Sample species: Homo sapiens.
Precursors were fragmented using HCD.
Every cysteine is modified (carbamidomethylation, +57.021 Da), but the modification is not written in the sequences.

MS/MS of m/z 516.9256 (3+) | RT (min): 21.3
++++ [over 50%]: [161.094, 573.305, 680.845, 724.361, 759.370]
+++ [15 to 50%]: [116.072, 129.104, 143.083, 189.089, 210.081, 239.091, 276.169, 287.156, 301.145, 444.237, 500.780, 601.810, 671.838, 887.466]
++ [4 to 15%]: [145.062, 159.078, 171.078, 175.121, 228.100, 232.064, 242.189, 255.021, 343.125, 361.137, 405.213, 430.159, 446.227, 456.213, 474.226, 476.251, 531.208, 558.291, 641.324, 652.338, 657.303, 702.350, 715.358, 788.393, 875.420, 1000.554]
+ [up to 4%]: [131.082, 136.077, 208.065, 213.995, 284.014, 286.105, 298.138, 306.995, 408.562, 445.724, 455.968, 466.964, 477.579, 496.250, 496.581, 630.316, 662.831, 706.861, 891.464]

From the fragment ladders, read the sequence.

Precursor m/z = 516.9256, charge = 3+, neutral mass = 1547.755 Da.

y ions in order from the C-terminus, measured from water plus a proton (19.018):
y1 175.121: +156.103 = R
y2 276.169: +101.048 = T
y3 405.213: +129.044 = E
y4 476.251: +71.038 = A
y5 573.305: +97.054 = P
y6 702.350: +129.045 = E
y7 759.370: +57.020 = G
y8 887.466: +128.096 = K
y9 1000.554: +113.088 = L/I
Between the last y ion and the whole peptide (MH+): 548.21 = an unread stretch

Result: [548.21]LKGEPAETR, incomplete where a mass is shown. Read L as L or I.

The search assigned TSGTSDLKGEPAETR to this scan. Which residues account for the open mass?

- TSGTSD: calculated 548.208, observed 548.21
Calculated mass 1547.743 Da; observed 1547.755 Da.

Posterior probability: 0.99
Annotated peaks:
131.082,internal-GT-CO
145.062,internal-SG
159.078,internal-GT
161.094,a2
171.078,b2-H2O
175.121,y1
189.089,b2
228.100,b3-H2O
242.189,internal-LK
276.169,y2
287.156,y5 2+
361.137,internal-GTSD
405.213,y3
444.237,y8 2+
476.251,y4
500.780,y9 2+
531.208,b6-H2O
558.291,y10 2+
573.305,y5
601.810,y11 2+
652.338,y12 2+
671.838,y13-H2O 2+
680.845,y13 2+
702.350,y6
715.358,y14-H2O 2+
724.361,y14 2+
759.370,y7
887.466,y8
1000.554,y9